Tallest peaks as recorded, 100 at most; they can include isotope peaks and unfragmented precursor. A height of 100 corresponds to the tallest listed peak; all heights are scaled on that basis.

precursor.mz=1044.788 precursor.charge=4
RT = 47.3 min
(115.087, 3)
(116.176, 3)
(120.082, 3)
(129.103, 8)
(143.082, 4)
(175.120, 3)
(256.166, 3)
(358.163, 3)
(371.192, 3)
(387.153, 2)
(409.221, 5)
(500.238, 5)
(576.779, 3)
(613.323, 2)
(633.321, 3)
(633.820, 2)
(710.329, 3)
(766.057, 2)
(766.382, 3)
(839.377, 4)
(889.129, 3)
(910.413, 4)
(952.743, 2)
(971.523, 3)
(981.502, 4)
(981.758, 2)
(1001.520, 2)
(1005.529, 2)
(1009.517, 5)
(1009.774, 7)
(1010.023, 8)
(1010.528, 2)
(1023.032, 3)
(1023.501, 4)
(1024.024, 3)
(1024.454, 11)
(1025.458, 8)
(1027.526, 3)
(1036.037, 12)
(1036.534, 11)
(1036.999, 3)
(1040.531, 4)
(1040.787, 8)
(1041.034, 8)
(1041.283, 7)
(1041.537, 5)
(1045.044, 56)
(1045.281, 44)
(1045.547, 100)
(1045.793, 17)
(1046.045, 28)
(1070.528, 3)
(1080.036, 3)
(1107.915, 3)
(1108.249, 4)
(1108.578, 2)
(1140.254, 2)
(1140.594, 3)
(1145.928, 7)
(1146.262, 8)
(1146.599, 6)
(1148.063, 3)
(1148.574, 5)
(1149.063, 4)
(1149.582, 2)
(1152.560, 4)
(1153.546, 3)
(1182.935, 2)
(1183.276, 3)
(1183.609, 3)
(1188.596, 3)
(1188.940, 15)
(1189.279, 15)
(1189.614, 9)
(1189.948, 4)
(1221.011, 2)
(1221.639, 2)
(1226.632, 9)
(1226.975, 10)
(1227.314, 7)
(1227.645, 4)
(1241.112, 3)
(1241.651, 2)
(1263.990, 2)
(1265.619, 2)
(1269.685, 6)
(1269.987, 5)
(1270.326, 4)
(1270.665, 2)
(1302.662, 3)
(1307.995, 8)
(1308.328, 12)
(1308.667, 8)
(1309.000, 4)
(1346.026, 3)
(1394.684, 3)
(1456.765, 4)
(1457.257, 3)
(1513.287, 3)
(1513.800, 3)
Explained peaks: [(175.120, "y1 +R"), (409.221, "y3 +SF"), (710.329, "y5 +WD"), (839.377, "y6 +E"), (910.413, "y7 +A"), (1024.454, "y8 +N"), (1152.560, "y9 +K"), (576.779, "y9 2+"), (1265.619, "y10 +I"), (633.321, "y10 2+"), (1394.684, "y11 +E"), (1148.063, "y18 2+"), (1040.531, "y26 3+"), (1188.596, "y30 3+"), (143.082, "b2 +AA"), (256.166, "b3 +L"), (371.192, "b4 +D"), (500.238, "b5 +E"), (613.323, "b6 +L"), (1010.023, "b19 2+"), (1070.528, "y17-H2O 2+"), (115.087, "a2"), (358.163, "int LDE"), (120.082, "F immonium"), (633.820, "y10 2+ M+1"), (1010.528, "b19 2+ M+1"), (1025.458, "y8 M+1"), (1148.574, "y18 2+ M+1")]
Leading candidate: AALDELENNSVLKDALGKHIFENFIEIKNAEWDSFR
Match confidence: confident, 99%
Modifications: none
Molecular formula: C188H287N49O59
Calculated mass: 4175.0964 Da
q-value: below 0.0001
From protein: Glutamine synthetase (glnA, O59648)
Protein positions: 397-432
Observed mass: 4175.123 Da
Order taken from the database: E7-S10, V11-K18, I20-I25, W32-D33, S34-F35

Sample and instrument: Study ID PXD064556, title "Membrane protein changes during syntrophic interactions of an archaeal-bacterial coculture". Organisms in this study: Nitratidesulfovibrio vulgaris str. Hildenborough and Methanococcus maripaludis S2. The digestion used trypsin. Run on Orbitrap Exploris 480, fragmented with HCD.